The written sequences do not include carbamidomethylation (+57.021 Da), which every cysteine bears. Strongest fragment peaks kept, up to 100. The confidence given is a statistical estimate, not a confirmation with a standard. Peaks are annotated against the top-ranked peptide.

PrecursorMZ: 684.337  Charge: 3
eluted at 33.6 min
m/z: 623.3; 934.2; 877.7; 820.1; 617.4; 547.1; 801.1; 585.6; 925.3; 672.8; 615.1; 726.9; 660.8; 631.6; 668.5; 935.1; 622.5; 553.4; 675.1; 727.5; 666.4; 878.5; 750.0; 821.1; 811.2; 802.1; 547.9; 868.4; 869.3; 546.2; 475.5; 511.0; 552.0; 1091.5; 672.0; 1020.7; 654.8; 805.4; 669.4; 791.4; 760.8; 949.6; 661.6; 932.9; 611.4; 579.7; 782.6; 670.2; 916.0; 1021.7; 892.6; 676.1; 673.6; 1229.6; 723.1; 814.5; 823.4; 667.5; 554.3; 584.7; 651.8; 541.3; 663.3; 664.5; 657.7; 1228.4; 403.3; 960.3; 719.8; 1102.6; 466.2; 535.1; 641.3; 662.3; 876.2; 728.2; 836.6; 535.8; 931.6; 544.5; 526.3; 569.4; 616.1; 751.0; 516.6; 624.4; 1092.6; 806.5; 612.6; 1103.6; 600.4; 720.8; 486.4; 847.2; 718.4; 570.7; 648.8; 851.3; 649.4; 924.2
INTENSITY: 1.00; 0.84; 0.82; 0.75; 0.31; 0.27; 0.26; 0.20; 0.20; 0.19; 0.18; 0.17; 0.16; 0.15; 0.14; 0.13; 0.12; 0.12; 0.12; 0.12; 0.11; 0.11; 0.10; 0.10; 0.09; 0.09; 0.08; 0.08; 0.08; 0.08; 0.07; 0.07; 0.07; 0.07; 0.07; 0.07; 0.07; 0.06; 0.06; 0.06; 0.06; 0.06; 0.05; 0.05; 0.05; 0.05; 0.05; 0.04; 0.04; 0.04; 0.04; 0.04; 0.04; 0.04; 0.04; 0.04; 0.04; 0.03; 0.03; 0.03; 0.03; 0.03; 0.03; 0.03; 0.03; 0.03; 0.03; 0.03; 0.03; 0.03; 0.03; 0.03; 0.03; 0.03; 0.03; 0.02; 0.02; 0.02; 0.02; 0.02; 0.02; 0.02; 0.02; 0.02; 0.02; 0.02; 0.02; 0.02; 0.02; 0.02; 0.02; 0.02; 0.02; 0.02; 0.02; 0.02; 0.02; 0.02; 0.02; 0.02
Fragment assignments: 553.4 y5; 668.5 y6; 949.6 y9; 1091.5 y11; 726.9 y14++; 820.1 y16++; 547.1 y16+++; 877.7 y17++; 585.6 y17+++; 934.2 y18++; 623.3 y18+++; 660.8 y19+++; 823.4 b8; 1102.6 b11; 750.0 b15++; 615.1 y12++ or b13-H2O++; 554.3 y5 13C; 669.4 y6 13C; 1092.6 y11 13C; 1103.6 b11 13C
Rank 1: ALLDGESHHAAGSHDTALSR[+6.0201] - confident, 99%
Modified residues: a heavy SILAC label on R20; Formula: C78[13C]6H133N29O31; Monoisotopic mass: 2049.9924 Da; Matched intensity: 53%; Backbone bonds with an ion: 10 of 19

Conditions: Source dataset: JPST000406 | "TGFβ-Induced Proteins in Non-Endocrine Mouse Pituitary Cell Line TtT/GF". The biological source of the sample is Mus musculus. Enzyme used for proteolysis: trypsin. Instrument for these spectra: LTQ Orbitrap. Fragment tolerance: 0.5 m/z.